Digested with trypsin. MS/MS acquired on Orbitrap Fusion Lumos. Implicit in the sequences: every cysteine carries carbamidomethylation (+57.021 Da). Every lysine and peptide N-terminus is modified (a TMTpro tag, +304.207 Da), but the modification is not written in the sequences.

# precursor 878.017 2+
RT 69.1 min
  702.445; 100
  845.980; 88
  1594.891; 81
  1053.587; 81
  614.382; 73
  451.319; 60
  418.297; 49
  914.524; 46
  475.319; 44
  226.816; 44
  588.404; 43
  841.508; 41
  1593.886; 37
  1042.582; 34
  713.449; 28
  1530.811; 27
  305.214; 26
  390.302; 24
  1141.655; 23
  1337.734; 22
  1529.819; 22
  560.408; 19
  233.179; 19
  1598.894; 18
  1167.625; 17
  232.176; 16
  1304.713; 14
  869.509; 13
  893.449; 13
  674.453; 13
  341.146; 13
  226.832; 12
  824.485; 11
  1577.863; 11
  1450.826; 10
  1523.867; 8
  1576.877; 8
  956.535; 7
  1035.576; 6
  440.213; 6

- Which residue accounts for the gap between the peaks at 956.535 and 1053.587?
  The peaks are 97.052 apart, matching proline (P) with residue mass 97.053.

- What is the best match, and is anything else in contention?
  LGLNPDQVYK
Probability: 99%

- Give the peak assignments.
  305.214 = intact tag; 341.146 = internal PDQ; 390.302 = a1; 418.297 = b1; 440.213 = internal LNPD; 451.319 = y1; 475.319 = b2; 560.408 = a3; 588.404 = b3; 614.382 = y2; 674.453 = a4; 702.445 = b4; 713.449 = y3; 824.485 = y4-NH3; 841.508 = y4; 869.509 = precursor-NH3++; 914.524 = b6; 956.535 = y5; 1035.576 = y6-H2O; 1042.582 = b7; 1053.587 = y6; 1141.655 = b8; 1167.625 = y7; 1304.713 = b9; 1337.734 = y9

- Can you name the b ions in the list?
  b1, b2, b3, b4, b6, b7, b8 and b9.